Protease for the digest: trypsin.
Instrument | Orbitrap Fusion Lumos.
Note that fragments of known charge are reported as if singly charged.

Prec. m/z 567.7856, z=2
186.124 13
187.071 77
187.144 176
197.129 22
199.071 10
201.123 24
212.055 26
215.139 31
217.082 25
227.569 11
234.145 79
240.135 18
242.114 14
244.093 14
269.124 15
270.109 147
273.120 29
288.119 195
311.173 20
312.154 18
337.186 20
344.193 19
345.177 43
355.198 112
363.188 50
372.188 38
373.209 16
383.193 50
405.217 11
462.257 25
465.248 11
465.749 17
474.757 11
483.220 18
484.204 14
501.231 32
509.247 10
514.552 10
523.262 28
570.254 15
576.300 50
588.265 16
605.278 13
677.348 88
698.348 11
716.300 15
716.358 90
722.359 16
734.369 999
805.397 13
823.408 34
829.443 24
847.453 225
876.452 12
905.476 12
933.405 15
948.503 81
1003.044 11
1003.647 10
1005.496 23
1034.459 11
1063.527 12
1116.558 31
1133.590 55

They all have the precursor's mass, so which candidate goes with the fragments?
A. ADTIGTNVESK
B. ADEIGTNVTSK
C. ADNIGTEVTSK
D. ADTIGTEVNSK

ADTIGTNVESK, listed as A. Ion types: b and y; matched: 12 for A, 5 for B, 5 for C and 10 for D.

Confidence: 99%
Explained peaks: 187.071 is b(2), 187.144 is internal-TI-CO, 197.129 is internal-TI-H2O, 199.071 is internal-DT-H2O, 215.139 is internal-TI, 217.082 is internal-DT, 234.145 is y(2), 270.109 is b(3)-H2O, 273.120 is internal-GTN, 288.119 is b(3), 345.177 is y(3)-H2O, 363.188 is y(3), 372.188 is internal-GTNV, 373.209 is internal-TIGT, 383.193 is b(4)-H2O, 462.257 is y(4), 465.749 is y(9)-H2O^2, 474.757 is y(9)^2, 523.262 is y(10)-H2O^2, 576.300 is y(5), 677.348 is y(6), 716.358 is y(7)-H2O, 734.369 is y(7), 829.443 is y(8)-H2O, 847.453 is y(8), 948.503 is y(9), 1063.527 is y(10)